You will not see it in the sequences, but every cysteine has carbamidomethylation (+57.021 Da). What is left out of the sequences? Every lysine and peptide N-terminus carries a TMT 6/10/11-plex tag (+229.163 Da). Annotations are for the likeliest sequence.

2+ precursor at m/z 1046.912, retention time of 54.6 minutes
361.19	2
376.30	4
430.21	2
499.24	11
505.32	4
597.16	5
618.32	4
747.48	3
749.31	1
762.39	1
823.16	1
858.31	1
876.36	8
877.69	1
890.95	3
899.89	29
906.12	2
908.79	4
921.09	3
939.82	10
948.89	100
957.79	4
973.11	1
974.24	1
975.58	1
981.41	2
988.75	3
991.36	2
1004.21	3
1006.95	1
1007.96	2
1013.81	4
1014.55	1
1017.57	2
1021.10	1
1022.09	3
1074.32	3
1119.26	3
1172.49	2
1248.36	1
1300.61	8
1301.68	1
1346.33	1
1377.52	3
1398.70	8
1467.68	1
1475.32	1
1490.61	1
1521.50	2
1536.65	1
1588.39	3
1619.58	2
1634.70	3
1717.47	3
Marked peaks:
  376.30 y_1+
  505.32 y_2+
  618.32 y_3+
  747.48 y_4+
  876.36 y_5+
  1172.49 y_7+
  1398.70 y_9+
  361.19 b_1+
  921.09 b_5+
  1346.33 b_8+
  1475.32 b_9+
  1588.39 b_10+
  1717.47 b_11+
  1300.61 y_9-H3PO4+
  1467.68 y_10-H3PO4+
  1634.70 y_11-H3PO4+
  430.21 b_2-H3PO4+
  597.16 b_3-H3PO4+
  823.16 b_5-H3PO4+
  1004.21 b_6-H3PO4+
  1119.26 b_7-H3PO4+
  1248.36 b_8-H3PO4+
  1377.52 b_9-H3PO4+
  1490.61 b_10-H3PO4+
  1619.58 b_11-H3PO4+
  1301.68 y_9-H3PO4+ M+1
Plausible peptides:
1. MS(ph)S(ph)PET(ph)DEEIEK 99%
Theoretical neutral mass: 2091.8167 Da | Share of listed intensity explained: 29% | Backbone bonds with an ion: 8 of 11 | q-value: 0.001 | Source protein: BRCA1-A complex subunit Abraxas 1 (ABRAXAS1, Q6UWZ7) | Protein positions: 385-396 | Measured neutral mass: 2091.809 Da

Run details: Sample source (organism): Homo sapiens. For digestion, trypsin was used. Instrument: Orbitrap Fusion Lumos (fragmentation by CID). Low-resolution MS/MS; allow 0.5 m/z on fragment masses.